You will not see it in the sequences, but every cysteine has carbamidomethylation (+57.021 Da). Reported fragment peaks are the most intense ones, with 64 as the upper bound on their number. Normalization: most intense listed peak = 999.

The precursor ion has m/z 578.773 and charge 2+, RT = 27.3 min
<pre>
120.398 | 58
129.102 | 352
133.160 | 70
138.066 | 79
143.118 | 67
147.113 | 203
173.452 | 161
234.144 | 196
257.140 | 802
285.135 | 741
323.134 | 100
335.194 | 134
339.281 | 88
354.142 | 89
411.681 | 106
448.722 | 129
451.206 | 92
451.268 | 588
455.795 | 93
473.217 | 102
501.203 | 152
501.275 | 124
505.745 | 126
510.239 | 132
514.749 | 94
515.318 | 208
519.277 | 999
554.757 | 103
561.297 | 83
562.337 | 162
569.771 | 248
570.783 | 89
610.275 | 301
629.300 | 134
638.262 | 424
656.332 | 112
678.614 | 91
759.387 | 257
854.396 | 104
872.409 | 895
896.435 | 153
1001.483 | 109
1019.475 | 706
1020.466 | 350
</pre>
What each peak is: 147.11 is y1 | 234.14 is y2 | 335.19 is y3 | 519.28 is y5 | 656.33 is y6 | 872.41 is y8 | 1019.48 is y9 | 510.24 is y9++ | 285.14 is b2 | 501.20 is b4 | 638.26 is b5 | 411.68 is b7++ | 129.10 is y1-H2O | 501.28 is y5-H2O | 854.40 is y8-H2O | 1001.48 is y9-H2O | 257.14 is a2 | 473.22 is a4 | 610.28 is a5 | 569.77 is precursor-H2O++ | 354.14 is int(SEH)
Ranking:
  HFSEHPSTSK: 99%
PTMs: none
Chemical formula: C50H73N15O17
Source protein: 17S U2 SnRNP complex component HTATSF1 (HTATSF1, O43719)
Species: Homo sapiens
Measured neutral mass: 1155.531 Da
Order taken from the database: S3-E4, P6-S7

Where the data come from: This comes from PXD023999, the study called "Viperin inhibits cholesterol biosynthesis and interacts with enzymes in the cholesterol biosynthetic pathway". Biological source: Homo sapiens. The study asks how the antiviral protein viperin affects cholesterol biosynthesis and which proteins it binds. FLAG-tagged viperin or empty vector was expressed in HEK293T cells, and anti-FLAG immunoprecipitates were analysed by label-free proteomics in triplicate to define the viperin interactome. Sample conditions: strain: HEK293T; material: cells; genotype: 3x-FLAG empty vector; treatment: anti-FLAG pull-down; extract: anti-FLAG immunoprecipitation. Proteolytic enzyme: trypsin. Acquisition: HCD on Orbitrap Fusion.